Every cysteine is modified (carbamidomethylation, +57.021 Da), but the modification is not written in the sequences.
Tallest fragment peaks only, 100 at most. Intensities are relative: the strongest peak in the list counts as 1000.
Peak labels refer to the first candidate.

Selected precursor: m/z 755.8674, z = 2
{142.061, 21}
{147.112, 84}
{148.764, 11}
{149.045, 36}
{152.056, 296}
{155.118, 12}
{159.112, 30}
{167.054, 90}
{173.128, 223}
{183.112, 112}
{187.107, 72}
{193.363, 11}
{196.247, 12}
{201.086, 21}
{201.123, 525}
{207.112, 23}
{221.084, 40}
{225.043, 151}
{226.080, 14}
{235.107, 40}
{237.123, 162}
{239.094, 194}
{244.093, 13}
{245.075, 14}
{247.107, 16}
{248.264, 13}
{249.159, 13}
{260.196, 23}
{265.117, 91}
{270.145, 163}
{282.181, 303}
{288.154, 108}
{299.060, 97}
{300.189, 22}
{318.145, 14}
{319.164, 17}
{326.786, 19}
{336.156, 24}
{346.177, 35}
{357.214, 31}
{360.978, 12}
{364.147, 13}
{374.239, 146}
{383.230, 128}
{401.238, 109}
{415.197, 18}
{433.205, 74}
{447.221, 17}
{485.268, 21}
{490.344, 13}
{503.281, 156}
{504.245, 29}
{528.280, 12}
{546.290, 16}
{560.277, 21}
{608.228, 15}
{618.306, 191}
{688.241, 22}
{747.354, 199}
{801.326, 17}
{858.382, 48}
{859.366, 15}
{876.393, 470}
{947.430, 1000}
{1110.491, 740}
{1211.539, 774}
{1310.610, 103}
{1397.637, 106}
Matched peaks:
| m/z | ion |
|---|---|
| 147.112 | y1 |
| 159.112 | int. SV-CO |
| 173.128 | a2 |
| 183.112 | b2-H2O |
| 187.107 | int. SV |
| 201.086 | int. AE |
| 201.123 | b2 |
| 207.112 | int. YA-CO |
| 226.080 | int. EN-H2O |
| 235.107 | int. YA |
| 237.123 | int. TY-CO |
| 244.093 | int. EN |
| 245.075 | int. ED |
| 247.107 | int. TY-H2O |
| 260.196 | y2 |
| 265.117 | int. TY |
| 270.145 | int. SVT-H2O |
| 282.181 | b3-H2O |
| 288.154 | int. SVT |
| 300.189 | b3 |
| 318.145 | int. TYA-H2O |
| 336.156 | int. TYA |
| 357.214 | y3-NH3 |
| 364.147 | int. YAE |
| 374.239 | y3 |
| 383.230 | b4-H2O |
| 401.238 | b4 |
| 485.268 | y4-H2O |
| 503.281 | y4 |
| 546.290 | b5-H2O |
| 618.306 | y5 |
| 747.354 | y6 |
| 858.382 | y7-H2O |
| 859.366 | y7-NH3 |
| 876.393 | y7 |
| 947.430 | y8 |
| 1110.491 | y9 |
| 1211.539 | y10 |
| 1310.610 | y11 |
| 1397.637 | y12 |
Best match: LSVTYAEEDENLK
Chance of being right: 0.99
Molecular formula: C65H103N15O26 | Mass error: +0.3 ppm | Matched intensity: 83% | Backbone bonds with an ion: 12 of 12 | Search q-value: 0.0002 | Protein match: Eukaryotic translation initiation factor 3 subunit C (eif-3.C, O02328) | Protein positions: 395-407 | Organism: Caenorhabditis elegans | Neutral mass: 1509.720 Da | Residues the ladder does not order: none

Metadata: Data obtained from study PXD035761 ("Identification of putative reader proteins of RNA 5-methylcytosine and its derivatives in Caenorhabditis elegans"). The sample originates from Caenorhabditis elegans. Sample details: material: whole worm lysate, RNA bait pulldown; time: gravid adult; medium: NGM plates with E. coli HB101. For digestion, trypsin was used. The instrument used was Q Exactive. Note that fragments of known charge are reported as if singly charged.